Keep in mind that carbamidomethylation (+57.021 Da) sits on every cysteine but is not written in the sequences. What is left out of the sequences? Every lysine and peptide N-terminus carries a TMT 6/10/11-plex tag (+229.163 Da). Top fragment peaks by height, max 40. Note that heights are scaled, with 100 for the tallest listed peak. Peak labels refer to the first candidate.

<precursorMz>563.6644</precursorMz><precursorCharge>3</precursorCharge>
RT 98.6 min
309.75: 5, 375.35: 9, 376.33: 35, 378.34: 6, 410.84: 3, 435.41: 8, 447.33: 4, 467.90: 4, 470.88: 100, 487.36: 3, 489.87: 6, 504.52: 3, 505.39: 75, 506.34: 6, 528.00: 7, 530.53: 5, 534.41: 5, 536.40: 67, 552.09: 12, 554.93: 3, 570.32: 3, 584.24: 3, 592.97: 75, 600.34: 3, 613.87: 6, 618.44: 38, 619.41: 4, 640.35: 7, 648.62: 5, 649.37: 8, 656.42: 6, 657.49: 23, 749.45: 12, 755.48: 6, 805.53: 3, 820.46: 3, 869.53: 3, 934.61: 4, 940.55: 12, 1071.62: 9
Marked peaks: y3^2+ = 309.75, y4^2+ = 375.35, y1 = 376.33, b5^2+ = 378.34, y5^2+ = 410.84, b6^2+ = 435.41, y6^2+ = 467.90, b7^2+ = 470.88, y2-H2O = 487.36, y2 = 505.39, y2 13C = 506.34, b8^2+ = 536.40, b9^2+ = 592.97, y3-H2O = 600.34, y3 = 618.44, y3 13C = 619.41, b4 = 656.42, b10^2+ = 657.49, y4 = 749.45, b5 = 755.48, y5 = 820.46, b6 = 869.53, y6 = 934.61, b7 = 940.55, b8 = 1071.62
Best candidate: AVQQVNAMIEK 99%
PTMs: only the fixed ones
Chemical formula: C68[13C]8H131N17[15N]2O21S
Intensity explained: 87%
From protein: Deoxyhypusine synthase (DHPS, P49366)
Position in protein: 62-72
Taxon: Homo sapiens
Neutral mass: 1687.971 Da
Order not shown by the fragments: A1-Q4

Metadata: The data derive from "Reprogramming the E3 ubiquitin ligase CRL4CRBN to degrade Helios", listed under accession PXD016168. This one is from Homo sapiens. The sample: run type: fraction series; strain: Jurkat; material: cells; health: T-cell acute lymphoblastic leukemia cell line; time: 4 hours; tmt channels: vehicle (DMSO) x3, ALV1 1 µM, ALV2 1 µM; fraction: 7. Cleaved with trypsin. Instrument = Orbitrap Fusion Lumos; fragmentation = CID. Fragment tolerance: 0.5 m/z.